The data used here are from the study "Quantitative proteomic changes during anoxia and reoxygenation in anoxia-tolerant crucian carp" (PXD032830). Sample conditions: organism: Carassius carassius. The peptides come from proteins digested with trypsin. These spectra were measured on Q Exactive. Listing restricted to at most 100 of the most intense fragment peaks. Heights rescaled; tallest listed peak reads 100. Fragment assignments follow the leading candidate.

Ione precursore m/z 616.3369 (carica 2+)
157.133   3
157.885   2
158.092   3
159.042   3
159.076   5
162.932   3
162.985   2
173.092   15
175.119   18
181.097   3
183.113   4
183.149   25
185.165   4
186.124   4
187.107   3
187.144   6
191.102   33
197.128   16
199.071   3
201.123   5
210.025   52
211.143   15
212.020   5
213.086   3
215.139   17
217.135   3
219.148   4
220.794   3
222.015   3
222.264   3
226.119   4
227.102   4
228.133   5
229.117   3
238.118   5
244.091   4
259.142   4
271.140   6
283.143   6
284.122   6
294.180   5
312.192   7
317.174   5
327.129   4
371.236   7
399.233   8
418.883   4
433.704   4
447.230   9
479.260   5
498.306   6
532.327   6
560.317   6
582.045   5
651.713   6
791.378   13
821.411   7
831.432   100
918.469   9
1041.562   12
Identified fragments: 191.10 [y2 +TA]; 186.12 [b2 +KG]; 399.23 [b4 +NV]; 498.31 [b5 +V]; 831.43 [b8 +FGE]; 1041.56 [b10 +PI]; 173.09 [y2-H2O]; 283.14 [b3-NH3]; 371.24 [a4]; 271.14 [GNV internal]; 284.12 [GEP internal]; 294.18 [PIT-H2O internal]; 312.19 [PIT internal]
Call: KGNVVFGEPITA
Chance of being right: 0.65
Measured neutral mass: 1230.659 Da